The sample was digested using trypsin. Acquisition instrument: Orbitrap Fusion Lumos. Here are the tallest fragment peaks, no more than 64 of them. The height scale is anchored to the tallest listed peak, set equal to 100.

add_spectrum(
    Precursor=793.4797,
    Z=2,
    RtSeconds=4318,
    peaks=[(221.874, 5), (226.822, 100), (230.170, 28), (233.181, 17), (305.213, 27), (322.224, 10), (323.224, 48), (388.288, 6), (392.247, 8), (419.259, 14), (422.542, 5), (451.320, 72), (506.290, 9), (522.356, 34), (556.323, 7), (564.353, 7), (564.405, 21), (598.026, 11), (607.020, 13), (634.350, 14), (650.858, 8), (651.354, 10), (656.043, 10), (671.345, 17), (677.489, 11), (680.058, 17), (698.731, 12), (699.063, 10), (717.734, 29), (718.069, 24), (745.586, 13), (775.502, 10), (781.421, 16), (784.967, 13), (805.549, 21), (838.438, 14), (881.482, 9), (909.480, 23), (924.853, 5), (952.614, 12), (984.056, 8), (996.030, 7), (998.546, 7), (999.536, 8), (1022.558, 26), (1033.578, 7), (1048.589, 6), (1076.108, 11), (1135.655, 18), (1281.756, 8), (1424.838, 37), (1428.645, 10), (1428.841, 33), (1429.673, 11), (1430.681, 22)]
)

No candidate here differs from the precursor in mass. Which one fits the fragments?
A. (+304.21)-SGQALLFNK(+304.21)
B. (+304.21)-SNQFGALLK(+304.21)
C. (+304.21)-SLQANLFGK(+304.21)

Candidate B.

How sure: 0.99
Fragment ions: 305.21 cleaved tag | 392.25 b1 | 451.32 y1 | 506.29 b2 | 564.41 y2 | 634.35 b3 | 677.49 y3 | 781.42 b4 | 784.97 parent-17^2 | 805.55 y5 | 838.44 b5 | 881.48 a6 | 909.48 b6 | 952.61 y6 | 1022.56 b7 | 1135.66 b8